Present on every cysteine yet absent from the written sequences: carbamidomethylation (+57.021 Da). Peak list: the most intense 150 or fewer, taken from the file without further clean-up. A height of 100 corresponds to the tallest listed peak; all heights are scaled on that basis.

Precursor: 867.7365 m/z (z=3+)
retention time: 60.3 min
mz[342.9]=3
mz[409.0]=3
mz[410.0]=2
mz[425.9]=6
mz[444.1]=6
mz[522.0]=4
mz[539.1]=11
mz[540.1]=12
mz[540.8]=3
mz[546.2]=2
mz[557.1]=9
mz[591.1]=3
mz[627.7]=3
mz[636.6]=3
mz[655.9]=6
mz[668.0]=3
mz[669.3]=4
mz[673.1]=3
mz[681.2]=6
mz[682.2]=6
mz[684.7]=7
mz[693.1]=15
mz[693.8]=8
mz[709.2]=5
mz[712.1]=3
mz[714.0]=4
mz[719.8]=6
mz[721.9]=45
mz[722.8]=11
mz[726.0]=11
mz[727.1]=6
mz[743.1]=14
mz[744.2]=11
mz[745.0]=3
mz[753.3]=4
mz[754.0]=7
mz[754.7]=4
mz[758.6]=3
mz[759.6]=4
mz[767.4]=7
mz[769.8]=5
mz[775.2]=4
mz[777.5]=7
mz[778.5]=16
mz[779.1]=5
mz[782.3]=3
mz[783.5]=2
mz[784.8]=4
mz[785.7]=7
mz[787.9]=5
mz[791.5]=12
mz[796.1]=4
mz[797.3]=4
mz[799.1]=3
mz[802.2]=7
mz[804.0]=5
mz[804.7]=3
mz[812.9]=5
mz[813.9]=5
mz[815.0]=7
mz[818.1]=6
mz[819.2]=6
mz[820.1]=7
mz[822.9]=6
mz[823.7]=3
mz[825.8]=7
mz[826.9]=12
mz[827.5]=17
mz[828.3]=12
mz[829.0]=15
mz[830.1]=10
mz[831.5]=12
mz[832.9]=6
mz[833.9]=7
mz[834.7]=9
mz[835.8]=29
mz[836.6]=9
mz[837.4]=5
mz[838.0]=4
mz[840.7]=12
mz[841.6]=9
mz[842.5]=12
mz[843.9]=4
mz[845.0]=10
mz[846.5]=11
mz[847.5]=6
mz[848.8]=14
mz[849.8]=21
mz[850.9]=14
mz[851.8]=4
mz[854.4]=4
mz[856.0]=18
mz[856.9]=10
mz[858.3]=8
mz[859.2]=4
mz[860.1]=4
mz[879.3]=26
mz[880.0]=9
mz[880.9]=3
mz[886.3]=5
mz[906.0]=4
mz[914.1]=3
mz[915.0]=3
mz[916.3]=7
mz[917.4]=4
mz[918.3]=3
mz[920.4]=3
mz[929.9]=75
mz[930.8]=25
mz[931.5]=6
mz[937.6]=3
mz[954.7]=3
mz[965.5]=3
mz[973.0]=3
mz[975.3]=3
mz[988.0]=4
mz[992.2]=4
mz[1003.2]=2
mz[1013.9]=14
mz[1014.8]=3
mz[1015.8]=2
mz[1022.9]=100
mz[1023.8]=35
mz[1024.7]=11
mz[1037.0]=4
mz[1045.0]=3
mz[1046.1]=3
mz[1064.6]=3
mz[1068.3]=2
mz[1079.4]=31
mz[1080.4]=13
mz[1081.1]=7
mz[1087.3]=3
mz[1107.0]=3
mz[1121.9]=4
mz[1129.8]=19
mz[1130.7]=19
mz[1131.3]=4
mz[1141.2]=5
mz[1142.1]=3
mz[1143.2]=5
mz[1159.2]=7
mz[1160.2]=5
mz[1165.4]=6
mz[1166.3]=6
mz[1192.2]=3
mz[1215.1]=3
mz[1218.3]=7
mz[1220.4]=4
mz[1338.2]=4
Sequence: DNLTLWTSDLPDEGDDAPKGDGAAK [highly likely, 90%]
Modifications: none; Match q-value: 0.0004; Order not fixed by the main ion series: D1-N2, W6-T7, P11-K25
Labelled peaks:
b3: 342.9
b5-18: 539.1
b5-17: 540.1
b5: 557.1
y15(2+): 721.9
b6-17 or y8-17: 726.0
y8 or b6: 743.1
y16(2+): 778.5
y23(3+): 791.5
y17-18(2+): 826.9
y17(2+): 835.8
y18(2+): 879.3
y19(2+) or b17(2+): 929.9
y20-18(2+): 1013.9
y20(2+): 1022.9
y21(2+): 1079.4
y22(2+): 1129.8

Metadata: Proteolytic enzyme: trypsin. Fragmentation = CID. The fragment scans are low resolution (about ±0.5 m/z).